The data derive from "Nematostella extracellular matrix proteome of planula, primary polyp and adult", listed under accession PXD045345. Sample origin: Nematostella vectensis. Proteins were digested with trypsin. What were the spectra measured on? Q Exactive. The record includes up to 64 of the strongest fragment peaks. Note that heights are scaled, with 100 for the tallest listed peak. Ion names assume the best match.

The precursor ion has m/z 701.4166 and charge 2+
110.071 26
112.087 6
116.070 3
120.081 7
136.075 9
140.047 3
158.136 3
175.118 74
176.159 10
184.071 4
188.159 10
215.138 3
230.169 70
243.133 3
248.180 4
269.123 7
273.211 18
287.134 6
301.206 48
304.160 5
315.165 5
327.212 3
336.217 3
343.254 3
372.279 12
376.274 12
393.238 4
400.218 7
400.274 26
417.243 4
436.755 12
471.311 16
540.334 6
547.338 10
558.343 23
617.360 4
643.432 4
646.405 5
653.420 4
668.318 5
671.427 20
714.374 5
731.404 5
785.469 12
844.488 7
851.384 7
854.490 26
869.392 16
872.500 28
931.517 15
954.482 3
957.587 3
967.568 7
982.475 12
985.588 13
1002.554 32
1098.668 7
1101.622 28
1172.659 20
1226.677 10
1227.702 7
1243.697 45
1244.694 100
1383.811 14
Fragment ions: y1 at 175.118, tag ion at 230.169, b1 at 301.206, y9 at 1002.554, b7 at 872.500, y10 at 1101.622, b7-H2O at 854.490, b2 at 400.274, b4 at 558.343, b5 at 671.427, a1 at 273.211, b3 at 471.311, y8 at 931.517, b8 at 985.588, b6 at 785.469, a2 at 372.279, b10 at 1227.702, y7 at 844.488, b9 at 1098.668, y3-NH3 at 400.218, b8-H2O at 967.568, y2-NH3 at 287.134, immonium R-NH3 at 112.087, b4-H2O at 540.334, y6 at 731.404, int(SIN) at 315.165, y6-NH3 at 714.374, y2 at 304.160, b5-H2O at 653.420, y3 at 417.243, y5 at 617.360, a5 at 643.432, int(LE) at 243.133, a8 at 957.587, int(LE-CO) at 215.138
Sequence: (+229.16)-AVASINSLLER
Chance of being right: 99%
Modified residues: a TMT 6/10/11-plex tag on the N-terminus | Formula: C58[13C]4H109N16[15N]O19 | Bond coverage: 10 of 10 | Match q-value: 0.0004 | From protein: E3 ubiquitin-protein ligase UBR4 (NEMVEDRAFT_v1g183554, A7RYW5) | Protein positions: 736-746 | Precursor neutral mass: 1400.819 Da